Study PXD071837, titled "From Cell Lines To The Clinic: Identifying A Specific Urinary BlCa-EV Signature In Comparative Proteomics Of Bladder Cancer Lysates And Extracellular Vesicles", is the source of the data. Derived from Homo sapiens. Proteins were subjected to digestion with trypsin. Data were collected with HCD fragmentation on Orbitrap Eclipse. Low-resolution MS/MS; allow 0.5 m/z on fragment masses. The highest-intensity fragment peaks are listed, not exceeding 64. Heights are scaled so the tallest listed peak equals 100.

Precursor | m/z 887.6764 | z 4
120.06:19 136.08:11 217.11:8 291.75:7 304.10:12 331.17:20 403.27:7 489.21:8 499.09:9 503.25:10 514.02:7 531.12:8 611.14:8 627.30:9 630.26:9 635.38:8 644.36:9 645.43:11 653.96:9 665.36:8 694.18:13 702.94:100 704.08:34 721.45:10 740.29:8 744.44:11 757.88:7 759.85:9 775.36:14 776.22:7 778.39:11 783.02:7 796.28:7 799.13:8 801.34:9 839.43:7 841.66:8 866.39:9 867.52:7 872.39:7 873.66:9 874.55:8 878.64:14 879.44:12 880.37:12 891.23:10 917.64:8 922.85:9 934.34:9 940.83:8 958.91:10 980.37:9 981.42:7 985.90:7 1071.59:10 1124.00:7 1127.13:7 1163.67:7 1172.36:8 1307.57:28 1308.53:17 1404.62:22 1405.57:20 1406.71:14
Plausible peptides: {"GFVNILMTSFLQYISSEVNPPSDETDSSSAPSK": 0.90}
Formula: C155H239N37O56S
Species: Homo sapiens
Residues the ladder does not order: G1-V3, N4-L6, T8-Y13, I14-S15, S16-V18, P21-E24, D26-S28, S29-A30, P31-K33
Labelled peaks: immonium F 120.06; immonium Y 136.08; y2-NH3 217.11; b3 304.10; y3 331.17; y5 489.21; a5 503.25; b6-NH3 627.30; b6 644.36; y14 2+ 702.94; b13 2+ 757.88; y15 2+ 759.85; b7 775.36; b7 13C 776.22; y8 778.39; y9 879.44; y18 2+ 917.64; y13 1307.57; y13 13C 1308.53; y14 1404.62; y14 13C 1405.57